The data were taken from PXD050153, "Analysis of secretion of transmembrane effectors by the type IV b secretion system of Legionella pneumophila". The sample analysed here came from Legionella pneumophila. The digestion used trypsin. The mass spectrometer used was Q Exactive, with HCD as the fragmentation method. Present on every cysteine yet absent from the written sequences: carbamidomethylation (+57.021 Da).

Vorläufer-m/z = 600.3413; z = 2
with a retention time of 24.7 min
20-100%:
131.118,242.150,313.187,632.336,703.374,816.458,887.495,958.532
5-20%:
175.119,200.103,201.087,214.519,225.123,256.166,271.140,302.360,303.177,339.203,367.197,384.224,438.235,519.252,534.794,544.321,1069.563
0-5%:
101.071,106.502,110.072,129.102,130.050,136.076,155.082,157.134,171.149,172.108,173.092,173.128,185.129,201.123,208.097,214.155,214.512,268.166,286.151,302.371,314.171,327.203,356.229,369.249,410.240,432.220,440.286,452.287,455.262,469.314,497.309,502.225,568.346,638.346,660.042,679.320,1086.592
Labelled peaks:
y1+: 175.119
y2+: 303.177
y3+: 432.220
y4+: 519.252
y5+: 632.336
y6+: 703.374
y7+: 816.458
y8+: 887.495
y9+: 958.532
y10+: 1086.592
b2+: 242.150
b3+: 313.187
b4+: 384.224
b5+: 497.309
b6+: 568.346
y2-NH3+: 286.151
y4-NH3+: 502.225
y10-NH3+: 1069.563
y10-H2O++: 534.794
b2-NH3+: 225.123
b4-NH3+: 367.197
a2+: 214.155
a4+: 356.229
a5+: 469.314
AL-CO internal: 157.134
QA-CO internal: 172.108
LS-CO internal: 173.128
AL internal: 185.129
QA internal: 200.103
LS internal: 201.123
AAL internal: 256.166
QAA internal: 271.140
AALA internal: 327.203
ALAL internal: 369.249
Imm-Q: 101.071
Candidate peptides:
- IQAALALSEQR | firm, 99%
Elemental formula: C51H90N16O17 | Error: +0.9 ppm | Bonds covered: 10 of 10 | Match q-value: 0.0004 | Protein's organism: Legionella pneumophila | Precursor neutral mass: 1198.668 Da